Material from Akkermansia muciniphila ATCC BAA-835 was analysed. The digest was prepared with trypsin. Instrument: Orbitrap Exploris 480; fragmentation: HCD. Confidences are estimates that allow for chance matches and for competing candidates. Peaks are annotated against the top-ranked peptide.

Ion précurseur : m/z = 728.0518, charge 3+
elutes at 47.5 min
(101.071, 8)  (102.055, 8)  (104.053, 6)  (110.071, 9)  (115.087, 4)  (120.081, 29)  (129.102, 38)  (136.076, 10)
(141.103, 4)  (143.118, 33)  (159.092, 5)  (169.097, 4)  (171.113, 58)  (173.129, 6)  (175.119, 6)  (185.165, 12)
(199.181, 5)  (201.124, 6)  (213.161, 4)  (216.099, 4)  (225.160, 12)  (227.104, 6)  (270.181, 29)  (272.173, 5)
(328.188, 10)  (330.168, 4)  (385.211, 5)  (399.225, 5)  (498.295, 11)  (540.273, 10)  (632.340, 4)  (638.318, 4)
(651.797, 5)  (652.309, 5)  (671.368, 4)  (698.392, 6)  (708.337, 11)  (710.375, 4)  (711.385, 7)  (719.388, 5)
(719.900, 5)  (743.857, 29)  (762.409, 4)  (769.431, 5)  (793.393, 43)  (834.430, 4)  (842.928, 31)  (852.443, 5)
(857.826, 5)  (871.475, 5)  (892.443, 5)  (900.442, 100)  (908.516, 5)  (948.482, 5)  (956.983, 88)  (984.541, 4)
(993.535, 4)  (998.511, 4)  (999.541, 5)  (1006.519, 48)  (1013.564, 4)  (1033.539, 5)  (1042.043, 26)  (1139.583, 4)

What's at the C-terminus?
Residue: arginine (R).

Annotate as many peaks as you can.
[(900.44, "y15²⁺"), (956.98, "y16²⁺"), (171.11, "b2"), (1006.52, "y17²⁺"), (793.39, "y13²⁺"), (143.12, "a2"), (842.93, "y14²⁺"), (270.18, "b3"), (743.86, "y12²⁺"), (1042.04, "y18²⁺"), (185.17, "int VI-CO"), (708.34, "y11²⁺"), (498.30, "b5"), (540.27, "y4"), (328.19, "int VID"), (110.07, "Imm-H"), (102.06, "Imm-E"), (101.07, "Imm-Q"), (201.12, "int LS"), (175.12, "y1"), (173.13, "int LS-CO"), (104.05, "Imm-M"), (385.21, "int DVVA"), (272.17, "y2"), (399.23, "int AVID"), (651.80, "y10²⁺"), (213.16, "int VI")]

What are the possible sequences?
VAVIDVVALSRQMMEHMPR - 99%

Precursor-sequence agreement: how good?
By calculation the m/z is 728.0480, which means an error of +5.3 ppm.